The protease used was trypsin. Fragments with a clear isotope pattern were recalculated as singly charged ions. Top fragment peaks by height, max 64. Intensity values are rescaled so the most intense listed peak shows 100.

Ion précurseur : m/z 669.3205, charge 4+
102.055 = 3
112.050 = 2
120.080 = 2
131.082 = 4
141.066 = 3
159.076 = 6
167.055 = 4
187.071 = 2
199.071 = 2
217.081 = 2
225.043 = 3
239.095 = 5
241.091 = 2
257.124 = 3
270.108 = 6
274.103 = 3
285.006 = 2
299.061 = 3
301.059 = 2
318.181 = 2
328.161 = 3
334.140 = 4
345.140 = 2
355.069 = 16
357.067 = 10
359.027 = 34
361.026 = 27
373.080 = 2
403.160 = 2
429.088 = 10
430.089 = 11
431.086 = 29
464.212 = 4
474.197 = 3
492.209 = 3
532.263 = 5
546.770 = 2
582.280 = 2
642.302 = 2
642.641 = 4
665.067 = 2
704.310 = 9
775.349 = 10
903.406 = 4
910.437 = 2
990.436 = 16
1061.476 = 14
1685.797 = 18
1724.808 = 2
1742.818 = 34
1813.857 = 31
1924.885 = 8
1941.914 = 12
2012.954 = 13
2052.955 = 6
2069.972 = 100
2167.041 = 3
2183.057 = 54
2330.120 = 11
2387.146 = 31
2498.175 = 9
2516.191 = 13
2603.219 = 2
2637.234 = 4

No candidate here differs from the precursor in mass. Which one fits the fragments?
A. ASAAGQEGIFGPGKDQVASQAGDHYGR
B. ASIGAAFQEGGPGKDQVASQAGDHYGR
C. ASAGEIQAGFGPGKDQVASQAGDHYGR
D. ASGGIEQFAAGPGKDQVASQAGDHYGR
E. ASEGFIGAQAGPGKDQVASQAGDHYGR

E - ASEGFIGAQAGPGKDQVASQAGDHYGR.

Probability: 0.99
Fragment matches: {"102.06": "E immonium", "120.08": "F immonium", "131.08": "a2", "141.07": "b2-H2O", "159.08": "b2", "187.07": "int(EG)", "199.07": "int(SE-H2O)", "217.08": "int(SE)", "257.12": "int(GAQ)", "270.11": "b3-H2O", "274.10": "int(SEG)", "318.18": "int(GFI)", "328.16": "int(GAQA)", "334.14": "int(EGF)", "345.14": "b4", "464.21": "a5", "474.20": "b5-H2O", "492.21": "b5", "532.26": "y4", "665.07": "precursor-NH3^4", "704.31": "y6", "775.35": "y7", "903.41": "y8", "990.44": "y9", "1061.48": "y10", "1685.80": "y16", "1724.81": "y17-H2O", "1742.82": "y17", "1813.86": "y18", "1924.89": "y19-NH3", "1941.91": "y19", "2012.95": "y20", "2052.96": "y21-NH3", "2069.97": "y21", "2183.06": "y22", "2330.12": "y23", "2387.15": "y24", "2498.18": "y25-H2O", "2516.19": "y25", "2603.22": "y26"}